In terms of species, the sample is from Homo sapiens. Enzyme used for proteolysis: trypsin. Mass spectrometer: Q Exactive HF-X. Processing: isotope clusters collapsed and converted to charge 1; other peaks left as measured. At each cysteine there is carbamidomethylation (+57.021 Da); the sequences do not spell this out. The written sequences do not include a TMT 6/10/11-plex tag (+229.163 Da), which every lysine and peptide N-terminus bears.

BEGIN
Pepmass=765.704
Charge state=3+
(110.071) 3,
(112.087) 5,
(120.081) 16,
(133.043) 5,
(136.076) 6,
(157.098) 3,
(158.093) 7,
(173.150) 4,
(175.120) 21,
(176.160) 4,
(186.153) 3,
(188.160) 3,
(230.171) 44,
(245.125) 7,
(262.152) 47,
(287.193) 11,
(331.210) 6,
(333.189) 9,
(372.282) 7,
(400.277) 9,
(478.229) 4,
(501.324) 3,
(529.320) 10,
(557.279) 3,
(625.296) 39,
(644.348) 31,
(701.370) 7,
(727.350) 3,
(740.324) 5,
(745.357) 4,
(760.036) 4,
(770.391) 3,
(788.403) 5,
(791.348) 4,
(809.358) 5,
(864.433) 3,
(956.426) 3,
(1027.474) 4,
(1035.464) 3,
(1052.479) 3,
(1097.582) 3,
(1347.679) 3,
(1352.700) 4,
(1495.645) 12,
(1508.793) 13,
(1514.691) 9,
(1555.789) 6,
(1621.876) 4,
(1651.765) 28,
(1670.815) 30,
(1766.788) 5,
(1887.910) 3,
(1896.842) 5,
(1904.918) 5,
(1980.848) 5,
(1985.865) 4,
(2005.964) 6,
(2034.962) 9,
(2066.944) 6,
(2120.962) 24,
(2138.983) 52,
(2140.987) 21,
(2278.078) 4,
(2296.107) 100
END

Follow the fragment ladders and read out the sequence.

In neutral form, the 3+ precursor at m/z 765.704 has a mass of 2294.090 Da.

y ions read from the C-terminal end; the starting point is water plus a proton (19.018):
y1 175.120: +156.102 = R
y2 262.152: +87.032 = S
y4 478.229: +216.077 = possibly D + T, or E + S
y5 625.296: +147.067 = F
y6 740.324: +115.028 = D
y7 1097.582: +357.258 = K(+229.16)
y9 1347.679: +250.097 = possibly S + Y
y? 1651.765: +304.086 = a stretch of undetermined residues
y? 1766.788: +115.023 = D
Spacing between the final y ion and MH+: 528.31 = possibly L/I + W, after taking off the terminal +229.16

With a proton (1.007) as the starting point, the b ladder from the N-terminus reads:
b1 287.193: +286.186 = G with the terminal +229.16
b2 400.277: +113.084 = L/I
b3 529.320: +129.043 = E
b4 644.348: +115.028 = D
b5 701.370: +57.022 = G
b6 788.403: +87.033 = S
b8 1035.464: +247.061 = possibly C(+57.02) + S
b10 1555.789: +520.325 = possibly K(+229.16) + Y
b11 1670.815: +115.026 = D
b13 1904.918: +234.103 = possibly A + Y, or F + S, or H + P
Mass difference, last b ion to MH+ minus H2O: 372.17 = possibly W + W

From b 788.403, y 1347.679 and the neutral mass: 160.02 = C(+57.02)
From b 1035.464, y 1347.679 and the neutral mass: 87.04 = S
From b 1035.464, y 1097.582 and the neutral mass: 163.06 = Y
From b 1904.918, y 478.229 and the neutral mass: 87.04 = S
From b 1904.918, y 262.152 and the neutral mass: 129.03 = E

Spectrum assigned to GLEDGSCSYKDFSESR (calc. 2294.089 Da). These steps cannot tell L from I.

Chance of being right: 99%
Fragment assignments: imm R-NH3 (112.087) | imm F (120.081) | imm C(cam) (133.043) | imm Y (136.076) | y1-NH3 (158.093) | y1 (175.120) | whole tag (230.171) | y2-NH3 (245.125) | y2 (262.152) | b1 (287.193) | a2 (372.282) | b2 (400.277) | y4 (478.229) | a3 (501.324) | b3 (529.320) | y5 (625.296) | b4 (644.348) | b5 (701.370) | y6 (740.324) | y10-H2O++ (745.357) | precursor-NH3+++ (760.036) | b6-H2O (770.391) | b6 (788.403) | b8 (1035.464) | b15-NH3++ (1052.479) | y7 (1097.582) | y9 (1347.679) | b10 (1555.789) | y12 (1651.765) | b11 (1670.815) | y13 (1766.788) | b13 (1904.918)